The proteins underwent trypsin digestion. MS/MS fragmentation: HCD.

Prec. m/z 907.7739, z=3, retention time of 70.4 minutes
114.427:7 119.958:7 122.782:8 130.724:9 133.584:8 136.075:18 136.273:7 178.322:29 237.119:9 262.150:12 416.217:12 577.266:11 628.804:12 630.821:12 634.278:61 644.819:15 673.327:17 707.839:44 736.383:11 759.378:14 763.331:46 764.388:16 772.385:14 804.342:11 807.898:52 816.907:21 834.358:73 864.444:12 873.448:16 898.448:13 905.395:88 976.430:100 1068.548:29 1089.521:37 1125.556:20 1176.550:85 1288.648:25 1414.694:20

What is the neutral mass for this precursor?
Neutral mass: 2720.300 Da; formula: (m/z − 1.00728) × 3.

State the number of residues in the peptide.
Peptide length = 28 residues.

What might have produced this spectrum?
* APSFLHSASGLGYGSISIAAAEGGEESR	almost certain, 99%

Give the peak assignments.
976.43 = y10, 905.40 = y9, 1176.55 = y12, 834.36 = y8, 634.28 = y6, 807.90 = b17-18^2, 763.33 = y7, 707.84 = b15-18^2, 1089.52 = y11, 1068.55 = b11, 1288.65 = b13, 816.91 = b17^2, 1414.69 = b15-18, 1125.56 = b12, 136.08 = imm Y, 673.33 = b14^2, 873.45 = b18^2, 764.39 = b16-18^2, 644.82 = b13^2, 898.45 = b9, 864.44 = b18-18^2, 262.15 = y2, 577.27 = y5